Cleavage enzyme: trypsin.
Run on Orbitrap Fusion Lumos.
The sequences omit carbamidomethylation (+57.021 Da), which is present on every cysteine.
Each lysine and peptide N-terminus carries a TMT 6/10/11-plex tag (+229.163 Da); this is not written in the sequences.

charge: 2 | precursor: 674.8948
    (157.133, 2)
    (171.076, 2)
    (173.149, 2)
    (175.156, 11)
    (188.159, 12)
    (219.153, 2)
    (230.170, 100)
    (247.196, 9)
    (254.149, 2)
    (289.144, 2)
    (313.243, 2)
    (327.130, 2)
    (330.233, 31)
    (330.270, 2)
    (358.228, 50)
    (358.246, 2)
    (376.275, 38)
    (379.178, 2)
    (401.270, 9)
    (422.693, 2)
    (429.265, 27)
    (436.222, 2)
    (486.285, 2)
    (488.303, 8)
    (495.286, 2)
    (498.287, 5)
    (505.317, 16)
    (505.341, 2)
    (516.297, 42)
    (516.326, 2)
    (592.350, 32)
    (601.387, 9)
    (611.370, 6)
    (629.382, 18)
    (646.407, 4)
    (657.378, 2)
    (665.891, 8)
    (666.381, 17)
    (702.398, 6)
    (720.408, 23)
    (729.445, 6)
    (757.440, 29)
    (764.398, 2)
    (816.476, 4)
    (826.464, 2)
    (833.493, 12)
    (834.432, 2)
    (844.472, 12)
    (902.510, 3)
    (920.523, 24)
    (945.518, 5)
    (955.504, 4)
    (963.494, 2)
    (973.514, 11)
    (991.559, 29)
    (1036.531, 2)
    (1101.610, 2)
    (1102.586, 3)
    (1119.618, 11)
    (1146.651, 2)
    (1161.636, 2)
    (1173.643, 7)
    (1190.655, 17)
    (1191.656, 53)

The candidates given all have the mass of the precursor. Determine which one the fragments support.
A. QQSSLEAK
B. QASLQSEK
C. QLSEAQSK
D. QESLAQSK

Select B (QASLQSEK). Tally of matched b and y ions: 5 for A, 14 for B, 4 for C and 4 for D.

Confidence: secure
Assignments: intact tag = 230.170, a1 = 330.233, b1 = 358.228, y1 = 376.275, a2 = 401.270, b2 = 429.265, a3 = 488.303, b3-H2O = 498.287, y2 = 505.317, b3 = 516.297, y3 = 592.350, a4 = 601.387, b4-H2O = 611.370, b4 = 629.382, prec-H2O 2+ = 665.891, prec-NH3 2+ = 666.381, y4-H2O = 702.398, y4 = 720.408, a5 = 729.445, b5 = 757.440, a6 = 816.476, b6-H2O = 826.464, y5 = 833.493, b6 = 844.472, y6-H2O = 902.510, y6 = 920.523, a7 = 945.518, b7-H2O = 955.504, b7 = 973.514, y7 = 991.559